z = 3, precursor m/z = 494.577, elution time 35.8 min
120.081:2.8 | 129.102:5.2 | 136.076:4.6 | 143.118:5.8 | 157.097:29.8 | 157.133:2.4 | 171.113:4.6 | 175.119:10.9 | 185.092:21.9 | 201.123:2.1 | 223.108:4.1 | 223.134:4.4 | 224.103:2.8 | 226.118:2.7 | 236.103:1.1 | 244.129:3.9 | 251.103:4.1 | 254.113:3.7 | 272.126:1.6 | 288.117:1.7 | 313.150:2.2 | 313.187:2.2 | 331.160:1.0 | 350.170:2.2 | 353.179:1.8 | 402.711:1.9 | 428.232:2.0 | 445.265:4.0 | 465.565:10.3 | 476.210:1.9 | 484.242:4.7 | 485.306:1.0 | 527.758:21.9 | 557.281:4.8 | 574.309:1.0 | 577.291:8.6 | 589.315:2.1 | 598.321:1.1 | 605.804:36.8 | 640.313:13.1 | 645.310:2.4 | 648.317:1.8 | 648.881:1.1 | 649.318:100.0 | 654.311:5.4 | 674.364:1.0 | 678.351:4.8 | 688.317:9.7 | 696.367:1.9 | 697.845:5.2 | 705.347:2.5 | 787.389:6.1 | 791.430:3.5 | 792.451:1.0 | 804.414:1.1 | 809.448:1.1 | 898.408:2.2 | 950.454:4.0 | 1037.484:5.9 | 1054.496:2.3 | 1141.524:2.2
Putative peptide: SPSGVSYVMENRR [99%]
Calculated mass: 1480.7093 Da
Share of listed intensity explained: 83%
Backbone bonds with an ion: 11 of 12
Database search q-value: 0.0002
Source protein: Uncharacterized protein Rv2411c (Rv2411c, P9WLA9)
Location: 191-203
Protein's organism: Mycobacterium tuberculosis
Measured neutral mass: 1480.709 Da
Stretches of unproven order: N11-R12
Ions assigned: 136.076 immonium Y | 157.097 a2 | 175.119 y1 | 185.092 b2 | 223.108 int. SY-CO | 223.134 y3^2+ | 244.129 a3 | 251.103 int. SY | 254.113 b3-H2O | 272.126 b3 | 331.160 int. SGVS | 350.170 int. VSY | 353.179 y5^2+ | 402.711 y6^2+ | 428.232 y3-NH3 | 445.265 y3 | 465.565 y12^3+ | 484.242 y7^2+ | 527.758 y8^2+ | 557.281 y4-NH3 | 574.309 y4 | 577.291 y9^2+ | 605.804 y10^2+ | 640.313 y11-H2O^2+ | 645.310 b12-H2O^2+ | 649.318 y11^2+ | 654.311 b12^2+ | 688.317 y5-NH3 | 697.845 y12^2+ | 705.347 y5 | 787.389 y6-NH3 | 804.414 y6 | 950.454 y7-NH3 | 1054.496 y8

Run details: The biological source of the sample is Mycobacterium tuberculosis TBR27. Membrane domains of Mycobacterium tuberculosis were separated by sucrose density gradient into the inner membrane domain (IMD) and the conventional plasma membrane-cell wall fraction (PM-CW). Proteomes were compared in biological triplicates. A separate IP experiment used PyrD-HA to purify IMD vesicles, with wild-type as negative control. The sample: material: inner membrane domain fraction; medium: Middlebrook 7H9 with OADC. The peptides result from digestion with trypsin. Run on Q Exactive.